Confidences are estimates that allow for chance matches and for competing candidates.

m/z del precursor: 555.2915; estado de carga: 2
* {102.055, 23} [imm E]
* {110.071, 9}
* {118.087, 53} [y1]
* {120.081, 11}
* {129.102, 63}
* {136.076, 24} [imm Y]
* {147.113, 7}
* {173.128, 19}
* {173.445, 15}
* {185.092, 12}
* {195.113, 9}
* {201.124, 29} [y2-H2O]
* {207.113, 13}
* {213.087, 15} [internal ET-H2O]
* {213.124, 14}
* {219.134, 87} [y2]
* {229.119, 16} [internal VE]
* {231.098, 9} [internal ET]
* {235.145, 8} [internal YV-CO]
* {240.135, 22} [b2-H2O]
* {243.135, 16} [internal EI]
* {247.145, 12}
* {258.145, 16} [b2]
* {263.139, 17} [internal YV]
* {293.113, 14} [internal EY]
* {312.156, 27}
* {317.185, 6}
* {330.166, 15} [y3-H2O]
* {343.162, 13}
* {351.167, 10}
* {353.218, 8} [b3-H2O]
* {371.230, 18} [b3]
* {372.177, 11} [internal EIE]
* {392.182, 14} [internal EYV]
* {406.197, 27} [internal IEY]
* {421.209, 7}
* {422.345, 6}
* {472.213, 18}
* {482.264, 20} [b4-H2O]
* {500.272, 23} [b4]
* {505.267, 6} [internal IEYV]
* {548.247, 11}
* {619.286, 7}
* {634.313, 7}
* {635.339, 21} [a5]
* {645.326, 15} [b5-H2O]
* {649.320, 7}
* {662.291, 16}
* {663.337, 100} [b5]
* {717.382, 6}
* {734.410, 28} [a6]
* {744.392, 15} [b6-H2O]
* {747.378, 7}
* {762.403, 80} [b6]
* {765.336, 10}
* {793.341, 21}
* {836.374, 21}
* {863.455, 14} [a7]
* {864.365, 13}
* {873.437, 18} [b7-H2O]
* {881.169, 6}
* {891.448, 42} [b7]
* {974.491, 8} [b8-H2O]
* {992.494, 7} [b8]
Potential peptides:
- KEIEYVETV (confidence 99%)
Elemental formula: C50H80N10O18; Calculated monoisotopic mass: 1108.5652 Da; Share of listed intensity explained: 67%; Residues the ladder does not order: K1-E2

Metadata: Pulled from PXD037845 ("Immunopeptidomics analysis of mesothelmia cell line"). Sample source (organism): Homo sapiens. The peptides went into the measurement without being digested by a protease. Note that the instrument was Orbitrap Fusion.